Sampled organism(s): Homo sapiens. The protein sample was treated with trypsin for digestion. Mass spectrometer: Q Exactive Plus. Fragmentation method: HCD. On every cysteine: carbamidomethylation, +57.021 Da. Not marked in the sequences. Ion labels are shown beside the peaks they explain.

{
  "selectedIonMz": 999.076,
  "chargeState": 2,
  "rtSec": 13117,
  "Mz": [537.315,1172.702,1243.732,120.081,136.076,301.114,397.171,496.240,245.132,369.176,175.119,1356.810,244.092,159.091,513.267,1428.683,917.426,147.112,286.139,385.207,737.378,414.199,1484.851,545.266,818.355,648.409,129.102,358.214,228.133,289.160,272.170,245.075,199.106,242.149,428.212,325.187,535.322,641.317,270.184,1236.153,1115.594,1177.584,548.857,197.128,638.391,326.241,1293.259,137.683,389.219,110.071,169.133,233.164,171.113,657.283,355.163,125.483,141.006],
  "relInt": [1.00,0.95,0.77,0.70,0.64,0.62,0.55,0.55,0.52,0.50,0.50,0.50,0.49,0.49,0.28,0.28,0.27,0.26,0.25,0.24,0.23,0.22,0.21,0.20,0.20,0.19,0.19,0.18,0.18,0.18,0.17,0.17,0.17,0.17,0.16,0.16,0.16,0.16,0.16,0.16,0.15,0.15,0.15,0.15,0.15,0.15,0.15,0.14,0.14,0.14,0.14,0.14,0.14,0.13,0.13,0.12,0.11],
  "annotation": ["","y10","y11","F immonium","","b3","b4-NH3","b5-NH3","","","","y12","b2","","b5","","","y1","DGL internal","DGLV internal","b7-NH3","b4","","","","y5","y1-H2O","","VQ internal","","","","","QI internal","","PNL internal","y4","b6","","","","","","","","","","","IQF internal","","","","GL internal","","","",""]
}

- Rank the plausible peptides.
  QDGLVQIAPNLTVIQFIK (prob. 0.99)

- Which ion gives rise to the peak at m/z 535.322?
  m/z 535.322 = y4; the last 4 residues (QFIK), charge 1+.

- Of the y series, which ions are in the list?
  y1, y4, y5, y10, y11 and y12.

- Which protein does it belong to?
  Solute carrier organic anion transporter family member 2B1 (SLCO2B1, O94956), residues 341 to 358.

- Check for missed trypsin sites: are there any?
  The peptide contains none.